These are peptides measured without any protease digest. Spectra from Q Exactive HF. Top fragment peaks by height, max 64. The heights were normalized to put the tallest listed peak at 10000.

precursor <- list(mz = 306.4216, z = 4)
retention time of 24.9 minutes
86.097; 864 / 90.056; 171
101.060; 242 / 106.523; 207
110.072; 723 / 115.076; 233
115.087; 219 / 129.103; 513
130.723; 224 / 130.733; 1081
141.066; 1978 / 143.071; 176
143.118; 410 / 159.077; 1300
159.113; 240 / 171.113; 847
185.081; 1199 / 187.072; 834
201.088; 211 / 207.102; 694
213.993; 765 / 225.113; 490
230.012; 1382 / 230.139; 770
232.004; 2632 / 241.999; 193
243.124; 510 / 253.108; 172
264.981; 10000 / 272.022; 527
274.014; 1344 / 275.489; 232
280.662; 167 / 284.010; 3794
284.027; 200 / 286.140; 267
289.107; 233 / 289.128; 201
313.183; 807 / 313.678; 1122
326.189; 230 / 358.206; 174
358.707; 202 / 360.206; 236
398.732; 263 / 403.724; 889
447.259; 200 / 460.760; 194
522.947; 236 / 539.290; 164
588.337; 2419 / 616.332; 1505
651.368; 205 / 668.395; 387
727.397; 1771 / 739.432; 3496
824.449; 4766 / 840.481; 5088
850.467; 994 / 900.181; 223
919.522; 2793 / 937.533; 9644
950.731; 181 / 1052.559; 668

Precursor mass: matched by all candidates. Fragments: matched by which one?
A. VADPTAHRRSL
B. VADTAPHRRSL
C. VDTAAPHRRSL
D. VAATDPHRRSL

A, that is, VADPTAHRRSL. Counting the matched b and y ions gives 8 for A, 6 for B, 1 for C and 3 for D.

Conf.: 99%
Peak labels:
86.097 imm(L/I)
110.072 imm(H)
143.118 a2
171.113 b2
286.140 b3
313.183 y8+++
326.189 y5-NH3++
358.206 y3-NH3
460.760 y8-NH3++
651.368 y5-NH3
668.395 y5
739.432 y6
840.481 y7
919.522 y8-H2O
937.533 y8
1052.559 y9